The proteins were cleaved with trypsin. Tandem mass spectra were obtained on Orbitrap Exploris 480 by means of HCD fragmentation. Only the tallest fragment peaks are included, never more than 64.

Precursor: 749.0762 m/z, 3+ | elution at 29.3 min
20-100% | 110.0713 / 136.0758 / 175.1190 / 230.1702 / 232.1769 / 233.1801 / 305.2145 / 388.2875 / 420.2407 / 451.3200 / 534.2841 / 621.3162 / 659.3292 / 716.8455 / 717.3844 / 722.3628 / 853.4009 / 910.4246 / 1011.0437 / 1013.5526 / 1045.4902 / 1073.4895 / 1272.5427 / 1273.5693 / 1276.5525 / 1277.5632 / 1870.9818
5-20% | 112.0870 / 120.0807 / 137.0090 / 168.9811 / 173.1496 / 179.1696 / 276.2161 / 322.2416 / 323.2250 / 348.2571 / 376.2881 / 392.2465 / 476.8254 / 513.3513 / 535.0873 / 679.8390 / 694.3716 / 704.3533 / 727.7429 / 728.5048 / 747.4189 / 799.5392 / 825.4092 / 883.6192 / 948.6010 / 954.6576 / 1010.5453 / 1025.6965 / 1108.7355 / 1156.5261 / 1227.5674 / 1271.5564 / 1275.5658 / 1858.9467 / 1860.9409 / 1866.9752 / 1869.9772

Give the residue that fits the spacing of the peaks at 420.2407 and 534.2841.
The spacing of 114.0434 matches asparagine (N), whose residue mass is 114.0429.

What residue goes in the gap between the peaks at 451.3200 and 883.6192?
For a gap of 432.2992, the match is lysine (K) with a TMTpro tag, with residue mass 432.3021.

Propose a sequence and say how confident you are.
1. [TMTpro]-DNSTMGYM[Oxidation]AAK[TMTpro]K[TMTpro] (99%)

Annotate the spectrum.
136.0758 immonium Y; 305.2145 intact tag; 392.2465 a1; 420.2407 b1; 451.3200 y1; 513.3513 y4 2+; 534.2841 b2; 621.3162 b3; 694.3716 a4; 704.3533 b4-H2O; 722.3628 b4; 727.7429 prec-CH4SO 3+; 825.4092 a5; 853.4009 b5; 883.6192 y2; 910.4246 b6; 954.6576 y3; 1025.6965 y4; 1045.4902 a7; 1073.4895 b7; 1108.7355 y5-CH4SO; 1156.5261 b8-CH4SO; 1227.5674 b9-CH4SO

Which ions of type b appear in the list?
b1, b2, b3, b4, b5, b6 and b7.

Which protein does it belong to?
Heat shock protein HSP 90-alpha (HSP90AA1, P07900), residues 621 to 632.